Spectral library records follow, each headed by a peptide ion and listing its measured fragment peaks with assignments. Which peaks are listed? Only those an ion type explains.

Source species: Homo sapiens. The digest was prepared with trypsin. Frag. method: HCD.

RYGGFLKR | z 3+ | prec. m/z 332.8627
    (112.088 56) = R-NH3 immonium
    (120.081 871) = F immonium
    (136.076 999) = Y immonium
    (157.108 59) = y1-H2O
    (158.093 46) = y1-NH3
    (175.119 800) = y1
    (208.652 120) = y3^2
    (242.186 37) = internal-LK
    (262.118 81) = internal-GGF
    (282.187 50) = y4^2
    (285.202 36) = y2-H2O
    (286.185 79) = y2-NH3
    (303.214 584) = y2
    (320.171 49) = b2
    (327.189 44) = prec-NH3^3
    (377.194 140) = b3
    (406.219 169) = a4
    (416.297 493) = y3
    (417.191 52) = b4-NH3
    (420.741 48) = y7^2
    (434.214 965) = b4
    (553.287 390) = a5
    (563.365 39) = y4
    (564.259 44) = b5-NH3
    (581.283 394) = b5
    (620.387 34) = y5
    (677.408 88) = y6
Assignment confidence: near certain

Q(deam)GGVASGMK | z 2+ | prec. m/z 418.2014
    (129.102 231) = y1-H2O
    (130.086 36) = y1-NH3
    (143.118 54) = internal-VA-CO
    (147.113 109) = y1
    (157.097 22) = internal-GV
    (169.061 73) = b2-H2O
    (171.112 16) = internal-VA
    (187.071 21) = b2
    (244.093 14) = b3
    (247.128 15) = y5^2
    (278.154 19) = y2
    (296.660 49) = y6^2
    (325.149 271) = b4-H2O
    (335.175 162) = y3
    (396.192 151) = b5-H2O
    (422.206 429) = y4
    (475.232 60) = y5-H2O
    (493.243 999) = y5
    (592.310 19) = y6
    (649.336 100) = y7
    (706.352 60) = y8
Assignment confidence: near certain

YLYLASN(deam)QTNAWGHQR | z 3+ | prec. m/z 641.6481
    (136.076 843) = Y immonium
    (175.120 73) = y1
    (185.129 35) = internal-LA
    (249.161 999) = a2
    (277.156 568) = b2
    (303.179 93) = y2
    (348.192 68) = internal-YLA
    (440.222 146) = b3
    (497.260 314) = y4
    (540.266 19) = y9-H2O^2
    (540.755 67) = y9-NH3^2
    (549.267 48) = y9^2
    (606.784 51) = y10^2
    (650.299 224) = y11^2
    (676.810 42) = y12-H2O^2
    (677.308 79) = y12-NH3^2
    (683.341 251) = y5
    (685.817 312) = y12^2
    (742.360 143) = y13^2
    (754.378 155) = y6
    (814.881 21) = y14-H2O^2
    (815.381 76) = y14-NH3^2
    (823.893 211) = y14^2
    (868.418 169) = y7
    (880.430 21) = y15^2
    (969.470 156) = y8
    (1080.507 36) = y9-NH3
    (1097.530 56) = y9
    (1212.554 47) = y10
    (1299.589 62) = y11
    (1370.624 68) = y12
Assignment confidence: near certain

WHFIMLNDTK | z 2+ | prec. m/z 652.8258
    (110.072 211) = H immonium
    (120.081 391) = F immonium
    (129.102 273) = y1-H2O
    (130.086 71) = y1-NH3
    (147.112 87) = y1
    (159.091 289) = W immonium
    (248.159 385) = y2
    (296.150 81) = a2
    (324.145 920) = b2
    (343.159 59) = internal-LND
    (471.212 385) = b3
    (477.229 67) = y4
    (559.784 233) = y9^2
    (644.312 315) = prec-NH3^2
    (721.358 121) = y6
    (834.435 384) = y7
    (981.506 999) = y8
Assignment confidence: near certain

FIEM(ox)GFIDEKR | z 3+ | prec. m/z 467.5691
    (102.055 102) = E immonium
    (120.081 999) = F immonium
    (175.119 97) = y1
    (233.165 391) = a2
    (261.159 53) = b2
    (303.214 87) = y2
    (432.256 56) = y3
    (506.254 89) = y8^2
    (538.774 37) = y9-CH4SO^2
    (539.276 45) = y9-CH4SO^2 13C
    (547.284 157) = y4
    (561.766 177) = y9-H2O^2
    (570.770 101) = y9^2
    (660.368 122) = y5
    (864.459 145) = y7
Assignment confidence: near certain